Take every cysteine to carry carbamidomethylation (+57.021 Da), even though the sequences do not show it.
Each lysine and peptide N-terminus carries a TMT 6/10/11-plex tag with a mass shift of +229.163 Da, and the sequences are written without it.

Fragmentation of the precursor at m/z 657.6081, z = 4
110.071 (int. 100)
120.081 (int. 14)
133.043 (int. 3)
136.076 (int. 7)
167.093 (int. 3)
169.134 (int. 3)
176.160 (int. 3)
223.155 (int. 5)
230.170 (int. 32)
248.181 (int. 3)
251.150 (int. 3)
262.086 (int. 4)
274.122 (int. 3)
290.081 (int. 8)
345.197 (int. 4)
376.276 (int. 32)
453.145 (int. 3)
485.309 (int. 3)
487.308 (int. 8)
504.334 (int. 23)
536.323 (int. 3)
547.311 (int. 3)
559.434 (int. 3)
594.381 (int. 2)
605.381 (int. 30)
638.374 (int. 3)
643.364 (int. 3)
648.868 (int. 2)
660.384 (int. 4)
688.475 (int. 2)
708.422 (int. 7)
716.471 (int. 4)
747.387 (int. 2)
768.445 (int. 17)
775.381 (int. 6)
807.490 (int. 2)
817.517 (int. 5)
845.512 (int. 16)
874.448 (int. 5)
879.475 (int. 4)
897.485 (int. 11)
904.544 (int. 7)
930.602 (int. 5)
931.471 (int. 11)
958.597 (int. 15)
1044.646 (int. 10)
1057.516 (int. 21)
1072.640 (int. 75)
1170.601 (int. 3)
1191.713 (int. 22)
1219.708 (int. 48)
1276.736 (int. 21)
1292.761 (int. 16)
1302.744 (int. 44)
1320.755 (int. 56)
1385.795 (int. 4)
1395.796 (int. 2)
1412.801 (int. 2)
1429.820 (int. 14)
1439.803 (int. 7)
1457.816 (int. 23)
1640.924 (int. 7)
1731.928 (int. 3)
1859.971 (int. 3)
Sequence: KEELNFTHICEYTQK (firm, 99%)
Mods: only the fixed ones
Monoisotopic mass: 2626.4034 Da
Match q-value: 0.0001
Precursor neutral mass: 2626.403 Da
Labelled peaks: H immonium = 110.071, F immonium = 120.081, C(cam) immonium = 133.043, Y immonium = 136.076, internal-HI-CO = 223.155, intact tag = 230.170, internal-HI = 251.150, internal-CE-CO = 262.086, internal-IC = 274.122, internal-CE = 290.081, y1 = 376.276, internal-CEY = 453.145, y2-NH3 = 487.308, y2 = 504.334, a1 = 559.434, y3 = 605.381, a2 = 688.475, b2 = 716.471, y4 = 768.445, a3 = 817.517, b3 = 845.512, y5-H2O = 879.475, y5 = 897.485, a4 = 930.602, b4 = 958.597, a5 = 1044.646, y6 = 1057.516, b5 = 1072.640, y7 = 1170.601, a6 = 1191.713, b6 = 1219.708, a7 = 1292.761, b7-H2O = 1302.744, b7 = 1320.755, a8 = 1429.820, b8-H2O = 1439.803, b8 = 1457.816, b11 = 1859.971

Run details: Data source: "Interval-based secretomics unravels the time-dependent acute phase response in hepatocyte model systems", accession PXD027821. The biological source of the sample is Homo sapiens. Sample conditions: material: secretome (cell culture supernatant). The proteins underwent trypsin digestion. Mass spectrometer used: Q Exactive.